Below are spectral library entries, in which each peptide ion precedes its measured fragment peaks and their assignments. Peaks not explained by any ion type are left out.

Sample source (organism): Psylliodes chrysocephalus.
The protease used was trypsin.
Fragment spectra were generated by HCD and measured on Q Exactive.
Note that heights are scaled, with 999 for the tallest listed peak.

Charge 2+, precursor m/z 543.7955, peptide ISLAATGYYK
84.0815; 54 (imm. K-NH3)
86.0970; 999 (imm. L/I)
129.1024; 124 (y1-H2O)
130.0863; 26 (y1-NH3)
136.0757; 110 (imm. Y)
143.0819; 49 (internal-AA)
147.1129; 90 (y1)
157.1338; 76 (internal-LA-CO)
173.1286; 244 (a2)
183.1130; 61 (b2-H2O)
185.1286; 58 (internal-LA)
201.1233; 275 (b2)
272.1627; 33 (internal-SLA)
296.1965; 102 (b3-H2O)
310.1763; 109 (y2)
314.2058; 32 (b3)
327.1337; 16 (internal-YY)
473.2392; 32 (y3)
530.2626; 51 (y4)
631.3063; 83 (y5)
702.3449; 186 (y6)
773.3840; 227 (y7)
886.4677; 135 (y8)
973.4985; 178 (y9)
Match confidence: 0.99

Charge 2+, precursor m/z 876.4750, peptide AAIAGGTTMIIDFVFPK
129.1024; 181 (y1-H2O)
143.0813; 140 (b2)
147.1129; 218 (y1)
226.1559; 119 (y2-H2O)
242.1502; 153 (internal-IAG)
244.1658; 582 (y2)
256.1653; 999 (b3)
327.2035; 198 (b4)
346.1794; 274 (internal-TMI)
391.2342; 476 (y3)
637.3732; 264 (y5)
752.4014; 245 (y6)
865.4803; 299 (y7)
978.5649; 307 (y8)
1109.6104; 242 (y9)
1210.6542; 218 (y10)
1368.7146; 183 (y12)
1425.7441; 523 (y13)
1496.7878; 305 (y14)
Match confidence: 0.99

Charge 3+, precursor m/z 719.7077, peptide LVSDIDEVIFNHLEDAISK
185.1649; 999 (a2)
201.1238; 59 (y4-NH3++)
203.0665; 56 (internal-SD)
213.1599; 373 (b2)
229.1160; 70 (internal-DI)
234.1451; 227 (y2)
245.0756; 80 (internal-DE)
316.1501; 58 (internal-SDI)
344.1456; 106 (internal-DID)
415.2186; 54 (b4)
418.2649; 106 (y4)
431.1780; 75 (internal-SDID)
457.2303; 48 (internal-IDEV)
643.8418; 76 (y11++)
662.3385; 54 (y6)
693.3736; 71 (y12++)
757.8961; 87 (y13++)
775.4197; 59 (y7)
815.4109; 160 (y14++)
871.9530; 92 (y15++)
929.4637; 71 (y16++)
972.9826; 520 (y17++)
1026.5247; 89 (y9)
1173.5919; 235 (y10)
1286.6720; 166 (y11)
1385.7397; 59 (y12)
Match confidence: 0.99

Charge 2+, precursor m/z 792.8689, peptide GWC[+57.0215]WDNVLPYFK
120.0810; 96 (imm. F)
129.1024; 95 (y1-H2O)
130.0865; 51 (y1-NH3)
133.0431; 313 (imm. C(cam))
136.0757; 96 (imm. Y)
147.1127; 91 (y1)
159.0917; 367 (imm. W)
216.1137; 178 (a2)
244.1086; 273 (b2)
294.1811; 265 (y2)
329.1455; 52 (internal-DNV)
404.1385; 208 (b3)
408.1906; 87 (internal-PYF)
457.2456; 71 (y3)
462.1440; 70 (internal-C[+57.0215]WD)
554.2972; 999 (y4)
667.3814; 194 (y5)
766.4573; 39 (y6)
880.4957; 91 (y7)
995.5192; 188 (y8)
1181.6005; 185 (y9)
1341.6302; 93 (y10)
Match confidence: 0.99

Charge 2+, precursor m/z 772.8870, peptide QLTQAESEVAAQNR
171.1131; 36 (internal-VA)
175.1192; 100 (y1)
212.1028; 111 (internal-TQ-H2O)
214.1550; 578 (a2)
224.1394; 137 (b2-H2O)
225.1240; 80 (b2-NH3)
230.1134; 318 (internal-TQ)
242.1501; 339 (b2)
289.1626; 143 (y2)
301.1513; 94 (internal-TQA)
325.1870; 172 (b3-H2O)
326.1690; 192 (b3-NH3)
329.1446; 64 (internal-QAE)
343.1973; 317 (b3)
414.2380; 84 (internal-LTQA)
417.2208; 193 (y3)
453.2459; 112 (b4-H2O)
454.2265; 234 (b4-NH3)
488.2570; 335 (y4)
525.2650; 296 (b5-NH3)
559.2950; 510 (y5)
592.7852; 70 (y11-H2O++)
654.3144; 92 (b6-NH3)
658.3630; 332 (y6)
763.8814; 999 (parent-H2O++)
787.4055; 222 (y7)
874.4370; 689 (y8)
1003.4791; 740 (y9)
1074.5170; 783 (y10)
1202.5743; 331 (y11)
1303.6201; 623 (y12)
Match confidence: 0.99

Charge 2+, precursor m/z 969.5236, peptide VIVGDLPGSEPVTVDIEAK
147.1129; 44 (y1)
185.1647; 186 (a2)
197.1283; 26 (internal-PV)
201.1232; 46 (y2-NH3)
213.1597; 342 (b2)
218.1497; 48 (y2)
229.1181; 31 (internal-DL)
272.1240; 215 (internal-VGD)
286.1399; 54 (internal-GDL)
312.2280; 54 (b3)
329.1820; 27 (y3-H2O)
347.1920; 30 (y3)
385.2078; 244 (internal-IVGD)
456.2827; 56 (a5)
460.2769; 44 (y4)
466.2669; 76 (b5-H2O)
484.2771; 378 (b5)
567.2755; 31 (internal-PGSEPV)
569.3660; 104 (a6)
575.3033; 88 (y5)
597.3619; 109 (b6)
671.3478; 264 (y13++)
674.3652; 35 (y6)
727.8920; 65 (y14++)
775.4213; 68 (y7)
971.5404; 278 (y9)
1187.6151; 43 (y11)
1244.6388; 82 (y12)
1323.6707; 41 (y13-H2O)
1341.6895; 999 (y13)
1454.7699; 47 (y14)
1626.8094; 77 (y16)
Match confidence: 0.99